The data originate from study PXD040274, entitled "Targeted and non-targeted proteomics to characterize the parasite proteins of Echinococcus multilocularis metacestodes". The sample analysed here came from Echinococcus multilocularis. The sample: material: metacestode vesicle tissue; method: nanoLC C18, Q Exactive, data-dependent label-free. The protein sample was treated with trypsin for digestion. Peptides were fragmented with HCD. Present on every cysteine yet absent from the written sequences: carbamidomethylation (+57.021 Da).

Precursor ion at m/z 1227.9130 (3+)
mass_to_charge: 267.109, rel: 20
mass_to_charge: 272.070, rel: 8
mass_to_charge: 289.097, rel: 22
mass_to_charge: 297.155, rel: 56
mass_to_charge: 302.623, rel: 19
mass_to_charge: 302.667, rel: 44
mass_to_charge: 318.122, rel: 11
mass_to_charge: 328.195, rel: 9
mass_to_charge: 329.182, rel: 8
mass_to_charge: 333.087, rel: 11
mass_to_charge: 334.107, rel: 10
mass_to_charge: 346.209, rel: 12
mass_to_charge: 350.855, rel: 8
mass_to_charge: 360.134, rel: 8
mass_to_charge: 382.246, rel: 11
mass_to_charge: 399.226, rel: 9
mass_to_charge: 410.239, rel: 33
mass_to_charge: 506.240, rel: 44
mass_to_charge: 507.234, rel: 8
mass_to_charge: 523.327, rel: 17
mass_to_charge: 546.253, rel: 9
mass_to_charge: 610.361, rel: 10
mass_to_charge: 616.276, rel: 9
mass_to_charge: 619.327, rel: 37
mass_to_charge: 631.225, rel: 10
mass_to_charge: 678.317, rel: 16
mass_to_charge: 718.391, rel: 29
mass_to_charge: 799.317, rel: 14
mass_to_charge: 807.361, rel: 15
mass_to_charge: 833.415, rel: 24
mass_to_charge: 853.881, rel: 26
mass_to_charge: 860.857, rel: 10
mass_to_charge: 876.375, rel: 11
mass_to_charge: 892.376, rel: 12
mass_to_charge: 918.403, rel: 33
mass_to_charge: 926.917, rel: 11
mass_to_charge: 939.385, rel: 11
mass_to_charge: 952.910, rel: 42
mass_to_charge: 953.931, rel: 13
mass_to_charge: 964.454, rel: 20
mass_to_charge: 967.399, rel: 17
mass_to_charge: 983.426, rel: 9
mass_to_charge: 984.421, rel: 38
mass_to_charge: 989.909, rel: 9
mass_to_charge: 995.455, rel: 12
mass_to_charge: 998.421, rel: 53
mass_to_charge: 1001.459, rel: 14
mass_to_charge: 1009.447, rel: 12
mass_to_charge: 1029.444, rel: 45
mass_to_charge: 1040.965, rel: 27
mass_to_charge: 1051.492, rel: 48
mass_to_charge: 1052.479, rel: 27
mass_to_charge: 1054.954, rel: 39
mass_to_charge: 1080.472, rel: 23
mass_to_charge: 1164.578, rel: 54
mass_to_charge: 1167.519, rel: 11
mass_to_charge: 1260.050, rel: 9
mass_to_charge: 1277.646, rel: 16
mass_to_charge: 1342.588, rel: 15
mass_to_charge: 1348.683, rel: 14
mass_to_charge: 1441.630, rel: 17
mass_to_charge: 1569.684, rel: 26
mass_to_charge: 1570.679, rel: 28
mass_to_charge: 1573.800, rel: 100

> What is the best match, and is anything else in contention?
AIVDCGFEHPSEVQHECIPQAILSMDVLCQAK, probability 99%

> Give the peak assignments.
346.21 → y3
506.24 → y4
619.33 → y5
718.39 → y6
833.42 → y7
964.45 → y8
1051.49 → y9
1164.58 → y10
1277.65 → y11
1348.68 → y12
1573.80 → y14
399.23 → b4
616.28 → b6
892.38 → b8
1029.44 → b9
1342.59 → b12
1441.63 → b13
1569.68 → b14
853.88 → b15(2+)
918.40 → b16(2+)
998.42 → b17(2+)
1054.95 → b18(2+)
1167.52 → b20(2+)
328.20 → y3-H2O
329.18 → y3-NH3
989.91 → b17-NH3(2+)
267.11 → internal-EH
289.10 → internal-CQ
297.16 → internal-PQA
333.09 → internal-DCG
334.11 → internal-SMD
360.13 → internal-CQA
410.24 → internal-IPQA
523.33 → internal-PQAIL
678.32 → internal-PSEVQH
1570.68 → b14+i